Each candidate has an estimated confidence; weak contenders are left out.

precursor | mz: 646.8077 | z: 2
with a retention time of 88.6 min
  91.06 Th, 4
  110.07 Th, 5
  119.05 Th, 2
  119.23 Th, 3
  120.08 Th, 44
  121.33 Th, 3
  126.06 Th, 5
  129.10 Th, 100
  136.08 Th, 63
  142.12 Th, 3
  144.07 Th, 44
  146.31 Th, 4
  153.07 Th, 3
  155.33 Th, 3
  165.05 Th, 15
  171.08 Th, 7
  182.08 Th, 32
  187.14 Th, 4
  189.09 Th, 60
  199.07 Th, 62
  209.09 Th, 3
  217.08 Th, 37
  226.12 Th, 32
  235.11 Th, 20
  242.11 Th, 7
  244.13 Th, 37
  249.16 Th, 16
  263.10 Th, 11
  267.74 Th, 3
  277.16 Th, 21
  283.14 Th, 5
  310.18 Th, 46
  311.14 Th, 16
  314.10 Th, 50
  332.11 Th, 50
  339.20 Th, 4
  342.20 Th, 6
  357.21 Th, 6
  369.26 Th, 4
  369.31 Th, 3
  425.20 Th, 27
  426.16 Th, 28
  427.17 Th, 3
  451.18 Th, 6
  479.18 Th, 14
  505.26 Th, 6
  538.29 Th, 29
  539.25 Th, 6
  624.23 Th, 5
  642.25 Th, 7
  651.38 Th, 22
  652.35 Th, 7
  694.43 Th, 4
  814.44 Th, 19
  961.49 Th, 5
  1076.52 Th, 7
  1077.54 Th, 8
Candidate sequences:
1. DTDFYILDKY	confident
Modified residues: none; Chemical formula: C61H85N11O20; Monoisotopic mass: 1291.5972 Da; Mass error: +2.8 ppm; Matched intensity: 70%; Backbone bonds with an ion: 8 of 9; Protein: Aspartate--tRNA ligase, cytoplasmic (DARS1, P14868); Precursor neutral mass: 1291.601 Da
Marked peaks: Y immonium at 136.08; b2-H2O at 199.07; a2 at 189.09; b3 at 332.11; b3-H2O at 314.10; y2 at 310.18; F immonium at 120.08; int DK at 244.13; b2 at 217.08; y1 at 182.08; y4 at 538.29; y3 at 425.20; y5 at 651.38; int YI at 277.16; int DF-CO at 235.11; y6 at 814.44; int FY at 311.14; int YI-CO at 249.16; b4 at 479.18; int DF at 263.10; b5 at 642.25; y8 at 1076.52; int LDK at 357.21; int YILD at 505.26; int DFYI at 539.25; int ILD at 342.20; a4 at 451.18; b5-H2O at 624.23; int FY-CO at 283.14

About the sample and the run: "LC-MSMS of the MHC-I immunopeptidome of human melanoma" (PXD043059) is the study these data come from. organism=Homo sapiens. Recorded for this sample: extract: MHC class I immunoprecipitated peptides. Digestion enzyme: none used. The mass spectrometer was orbitrap.